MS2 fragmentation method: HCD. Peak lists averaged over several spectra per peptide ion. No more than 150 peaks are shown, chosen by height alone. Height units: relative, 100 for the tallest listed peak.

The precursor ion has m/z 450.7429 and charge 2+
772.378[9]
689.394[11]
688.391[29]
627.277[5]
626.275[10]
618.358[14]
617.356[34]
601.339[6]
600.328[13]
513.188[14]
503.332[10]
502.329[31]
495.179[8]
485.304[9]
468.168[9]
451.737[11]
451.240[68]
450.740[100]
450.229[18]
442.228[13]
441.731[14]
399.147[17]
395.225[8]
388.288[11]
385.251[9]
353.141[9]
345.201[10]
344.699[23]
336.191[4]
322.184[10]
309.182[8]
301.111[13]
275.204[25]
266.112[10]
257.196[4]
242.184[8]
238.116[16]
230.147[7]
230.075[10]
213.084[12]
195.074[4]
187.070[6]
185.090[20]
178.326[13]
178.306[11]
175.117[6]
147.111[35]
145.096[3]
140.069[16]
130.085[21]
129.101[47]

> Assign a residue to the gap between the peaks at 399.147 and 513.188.
The peaks are 114.041 apart, matching asparagine (N) with residue mass 114.043.

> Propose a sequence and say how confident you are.
E(pyro)TADNLKK
Chance of being right: 99%
Alternative assignments: n/a

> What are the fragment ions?
129.101 y(1)-H2O, 130.085 y(1)-NH3, 147.111 y(1), 185.090 a(2), 187.070 internal AD, 195.074 b(2)-H2O, 213.084 b(2), 230.075 internal DN, 242.184 internal LK, 257.196 y(2)-H2O, 266.112 b(3)-H2O, 275.204 y(2), 301.111 internal ADN, 309.182 y(5)++, 344.699 y(6)++, 345.201 y(6)++ 13C, 388.288 y(3), 395.225 y(7)++, 399.147 b(4), 441.731 prec-H2O++, 442.228 prec-H2O++ 13C, 450.740 prec++, 451.240 prec++ 13C, 451.737 prec++ 13C2, 485.304 y(4)-NH3, 495.179 b(5)-H2O, 502.329 y(4), 503.332 y(4) 13C, 513.188 b(5), 600.328 y(5)-NH3, 601.339 y(5)-NH3 13C, 617.356 y(5), 618.358 y(5) 13C, 626.275 b(6), 627.277 b(6) 13C, 688.391 y(6), 689.394 y(6) 13C

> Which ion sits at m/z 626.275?
The peak at m/z 626.275 comes from b(6), that is, the first 6 residues (ETADNL), charge 1+.

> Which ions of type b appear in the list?
b2, b4, b5 and b6.